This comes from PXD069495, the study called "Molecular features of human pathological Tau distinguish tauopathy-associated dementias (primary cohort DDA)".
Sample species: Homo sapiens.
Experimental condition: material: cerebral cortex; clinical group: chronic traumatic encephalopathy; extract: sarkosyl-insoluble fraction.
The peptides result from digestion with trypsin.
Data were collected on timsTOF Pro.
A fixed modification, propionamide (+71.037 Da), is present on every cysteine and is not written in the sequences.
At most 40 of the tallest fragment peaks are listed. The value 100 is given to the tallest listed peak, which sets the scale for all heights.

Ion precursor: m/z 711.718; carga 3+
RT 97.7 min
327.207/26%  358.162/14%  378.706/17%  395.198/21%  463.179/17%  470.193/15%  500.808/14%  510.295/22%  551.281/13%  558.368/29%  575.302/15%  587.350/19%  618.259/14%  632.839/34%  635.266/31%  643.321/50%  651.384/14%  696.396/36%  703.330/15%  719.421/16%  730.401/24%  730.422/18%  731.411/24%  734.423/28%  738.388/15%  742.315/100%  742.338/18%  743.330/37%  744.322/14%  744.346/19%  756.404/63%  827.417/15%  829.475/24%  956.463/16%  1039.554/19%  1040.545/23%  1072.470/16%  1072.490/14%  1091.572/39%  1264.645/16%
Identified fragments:
- y5, 738.39
- y8, 1039.55
- y10, 1264.65
- y10^2+, 632.84
- b6, 643.32
- b7, 756.40
- y9-H2O^2+, 575.30
Peptide: LAACVNLIPQITSIYEWK
Posterior probability: 90%
Next best: none in contention
Modified residues: only the fixed ones
Calculated monoisotopic mass: 2132.1340 Da
Intensity explained: 22%
Backbone bonds with an ion: 5 of 17
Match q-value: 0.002
Source protein: Protein CutA (CUTA, O60888)
Position in protein: 93-110